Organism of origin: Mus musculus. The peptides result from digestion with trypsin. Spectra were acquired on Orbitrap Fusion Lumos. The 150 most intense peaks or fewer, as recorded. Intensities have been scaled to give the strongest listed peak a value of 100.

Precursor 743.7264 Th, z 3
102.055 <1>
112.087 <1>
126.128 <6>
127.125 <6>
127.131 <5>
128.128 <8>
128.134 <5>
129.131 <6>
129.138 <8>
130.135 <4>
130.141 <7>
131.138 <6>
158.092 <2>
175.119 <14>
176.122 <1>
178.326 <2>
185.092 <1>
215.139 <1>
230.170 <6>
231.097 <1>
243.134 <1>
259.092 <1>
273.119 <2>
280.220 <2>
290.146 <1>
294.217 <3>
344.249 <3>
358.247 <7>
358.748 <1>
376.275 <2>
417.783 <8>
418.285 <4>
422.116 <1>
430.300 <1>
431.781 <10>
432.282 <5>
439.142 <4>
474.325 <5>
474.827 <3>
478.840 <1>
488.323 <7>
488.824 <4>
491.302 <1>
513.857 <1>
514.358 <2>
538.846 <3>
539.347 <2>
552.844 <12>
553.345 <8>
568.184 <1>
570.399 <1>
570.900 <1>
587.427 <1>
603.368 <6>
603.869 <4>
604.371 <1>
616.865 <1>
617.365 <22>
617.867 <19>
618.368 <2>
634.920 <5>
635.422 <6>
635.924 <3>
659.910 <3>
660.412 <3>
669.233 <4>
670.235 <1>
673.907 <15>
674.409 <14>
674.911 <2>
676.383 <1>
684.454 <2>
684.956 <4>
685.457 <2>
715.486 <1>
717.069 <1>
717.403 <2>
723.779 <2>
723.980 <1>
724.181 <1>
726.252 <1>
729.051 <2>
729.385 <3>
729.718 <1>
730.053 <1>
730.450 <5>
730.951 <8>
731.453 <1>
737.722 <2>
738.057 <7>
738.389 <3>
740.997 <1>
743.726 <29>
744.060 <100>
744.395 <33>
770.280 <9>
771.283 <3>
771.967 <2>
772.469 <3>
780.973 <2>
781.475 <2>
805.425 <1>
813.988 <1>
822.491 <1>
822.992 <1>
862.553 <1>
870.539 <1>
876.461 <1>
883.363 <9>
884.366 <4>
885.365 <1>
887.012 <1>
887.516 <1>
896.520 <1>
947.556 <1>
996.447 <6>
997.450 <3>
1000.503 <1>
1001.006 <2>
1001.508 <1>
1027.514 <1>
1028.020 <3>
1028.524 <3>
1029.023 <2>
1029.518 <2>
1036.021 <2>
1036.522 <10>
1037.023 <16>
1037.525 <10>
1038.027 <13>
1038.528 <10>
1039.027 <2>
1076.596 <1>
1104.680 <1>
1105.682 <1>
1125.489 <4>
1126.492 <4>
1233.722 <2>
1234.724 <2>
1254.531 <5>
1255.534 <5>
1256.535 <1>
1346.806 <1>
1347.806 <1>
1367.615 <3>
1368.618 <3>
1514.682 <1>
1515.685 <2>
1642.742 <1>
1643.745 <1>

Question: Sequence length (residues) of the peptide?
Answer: It contains 14 residues.

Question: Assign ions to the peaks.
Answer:
- y1, 175.12
- y2, 290.15
- y3, 439.14
- y4, 568.18
- y5, 669.23
- y6, 770.28
- y7, 883.36
- y8, 996.45
- y9, 1125.49
- y10, 1254.53
- y11, 1367.62
- y12, 1514.68
- y13, 1642.74
- b1, 587.43
- b1++, 294.22
- b2, 715.49
- b2++, 358.25
- b3, 862.55
- b3++, 431.78
- b4++, 488.32
- b5, 1104.68
- b5++, 552.84
- b6, 1233.72
- b6++, 617.37
- b7, 1346.81
- b7++, 673.91
- b8++, 730.45
- b9++, 780.97
- b13++, 1028.02
- y1-NH3, 158.09
- y2-NH3, 273.12
- y3-NH3, 422.12
- b9-H2O++, 771.97
- b10-H2O++, 822.49
- b11-H2O++, 887.01
- p-H2O+++, 737.72
- p-NH3+++, 738.06
- p+++, 743.73
- internal LT, 215.14
- internal TQ[Deamidated], 231.10
- internal LE, 243.13
- internal EE, 259.09
- imm(E), 102.06
- imm(R-NH3), 112.09
- whole tag, 230.17
- reporter ion, 126.13
- reporter ion, 127.13
- reporter ion, 127.13
- reporter ion, 128.13
- reporter ion, 128.13
- reporter ion, 129.13
- reporter ion, 129.14
- reporter ion, 130.14
- reporter ion, 130.14
- reporter ion, 131.14
- y1 isotope, 176.12
- b2++ isotope, 358.75
- b3++ isotope, 432.28
- b4++ isotope, 488.82
- b5++ isotope, 553.35
- b6++ isotope, 617.87
- b6++ 2nd isotope, 618.37
- y5 isotope, 670.24
- b7++ isotope, 674.41
- b7++ 2nd isotope, 674.91
- b8++ isotope, 730.95
- b8++ 2nd isotope, 731.45
- p-NH3+++ isotope, 738.39
- y6 isotope, 771.28
- b9-H2O++ isotope, 772.47
- b9++ isotope, 781.48
- b10-H2O++ isotope, 822.99
- y7 isotope, 884.37
- y7 2nd isotope, 885.37
- b11-H2O++ isotope, 887.52
- y8 isotope, 997.45
- b13++ isotope, 1028.52
- b13++ 2nd isotope, 1029.02
- b13++ 3rd isotope, 1029.52
- b5 isotope, 1105.68
- y9 isotope, 1126.49
- b6 isotope, 1234.72
- y10 isotope, 1255.53
- y10 2nd isotope, 1256.54
- b7 isotope, 1347.81
- y11 isotope, 1368.62
- y12 isotope, 1515.69
- y13 isotope, 1643.75

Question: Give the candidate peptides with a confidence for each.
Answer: [TMT6plex]-K[TMT6plex]QFLEELLTTQ[Deamidated]C[Methylthio]DR (very strong)

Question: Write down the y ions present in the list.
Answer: y1, y2, y3, y4, y5, y6, y7, y8, y9, y10, y11, y12 and y13.

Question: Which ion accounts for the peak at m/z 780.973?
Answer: You are looking at b9++ at m/z 780.973, which corresponds to the first 9 residues (KQFLEELLT), charge 2+.

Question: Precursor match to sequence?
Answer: The expected m/z is 743.7268, making the error -0.6 ppm.